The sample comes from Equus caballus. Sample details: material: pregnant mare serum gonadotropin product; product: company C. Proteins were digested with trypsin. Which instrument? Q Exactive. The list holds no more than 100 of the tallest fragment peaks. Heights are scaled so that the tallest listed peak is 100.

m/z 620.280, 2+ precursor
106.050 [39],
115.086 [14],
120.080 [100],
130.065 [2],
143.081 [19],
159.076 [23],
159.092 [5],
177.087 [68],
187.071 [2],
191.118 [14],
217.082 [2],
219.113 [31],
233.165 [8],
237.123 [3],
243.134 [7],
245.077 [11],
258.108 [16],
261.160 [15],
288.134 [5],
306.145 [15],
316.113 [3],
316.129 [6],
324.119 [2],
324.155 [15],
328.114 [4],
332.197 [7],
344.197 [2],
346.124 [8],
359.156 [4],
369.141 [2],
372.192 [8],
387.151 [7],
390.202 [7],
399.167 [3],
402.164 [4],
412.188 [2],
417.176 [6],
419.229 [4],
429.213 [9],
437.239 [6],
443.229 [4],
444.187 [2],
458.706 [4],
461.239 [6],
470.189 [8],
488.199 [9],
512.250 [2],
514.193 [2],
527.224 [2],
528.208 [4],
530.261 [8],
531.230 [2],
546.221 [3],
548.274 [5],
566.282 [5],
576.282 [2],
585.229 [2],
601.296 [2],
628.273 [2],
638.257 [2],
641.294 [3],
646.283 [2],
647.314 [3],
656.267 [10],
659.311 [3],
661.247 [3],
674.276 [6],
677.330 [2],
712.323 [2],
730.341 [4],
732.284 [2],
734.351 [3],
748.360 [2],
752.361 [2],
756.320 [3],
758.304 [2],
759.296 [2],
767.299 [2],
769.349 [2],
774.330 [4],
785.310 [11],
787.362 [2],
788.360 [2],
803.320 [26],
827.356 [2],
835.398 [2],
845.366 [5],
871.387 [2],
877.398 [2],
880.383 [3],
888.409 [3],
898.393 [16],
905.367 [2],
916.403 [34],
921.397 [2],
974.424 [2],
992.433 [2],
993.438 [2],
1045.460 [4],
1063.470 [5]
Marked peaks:
- y1 +S, 106.05
- y2 +A, 177.09
- y3 +F, 324.16
- y4 +L, 437.24
- y5 +E, 566.28
- y6 +W, 752.36
- b2 +AA, 143.08
- b3 +D, 258.11
- b4 +E, 387.15
- b5 +T, 488.20
- b6 +W, 674.28
- b7 +E, 803.32
- b8 +L, 916.40
- b9 +F, 1063.47
- y2-H2O, 159.08
- y3-H2O, 306.15
- y4-H2O, 419.23
- y5-H2O, 548.27
- y6-H2O, 734.35
- y7-H2O, 835.40
- b4-H2O, 369.14
- b5-H2O, 470.19
- b6-H2O, 656.27
- b7-H2O, 785.31
- b8-H2O, 898.39
- b9-H2O, 1045.46
- a2, 115.09
- a4, 359.16
- a6, 646.28
- a8, 888.41
- internal-AD, 187.07
- internal-FA-CO, 191.12
- internal-DE-CO, 217.08
- internal-FA, 219.11
- internal-LF-CO, 233.17
- internal-EL, 243.13
- internal-DE, 245.08
- internal-LF, 261.16
- internal-TW, 288.13
- internal-ADE, 316.11
- internal-WE, 316.13
- internal-DET-H2O, 328.11
- internal-LFA, 332.20
- internal-DET, 346.12
- internal-ELF-H2O, 372.19
- internal-ELF, 390.20
- internal-ETW-H2O, 399.17
- internal-ETW, 417.18
- internal-WEL, 429.21
- internal-ELFA, 461.24
- internal-TWEL, 530.26
- internal-ETWE, 546.22
- internal-WELF, 576.28
- immonium F, 120.08
- immonium W, 159.09
Putative peptide: AADETWELFAS - 0.99
Molecular formula: C56H78N12O20
Matched intensity: 86%
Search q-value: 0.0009
Precursor neutral mass: 1238.545 Da
Cleavage: one end was not made by the enzyme
Residues whose order the peaks leave open: none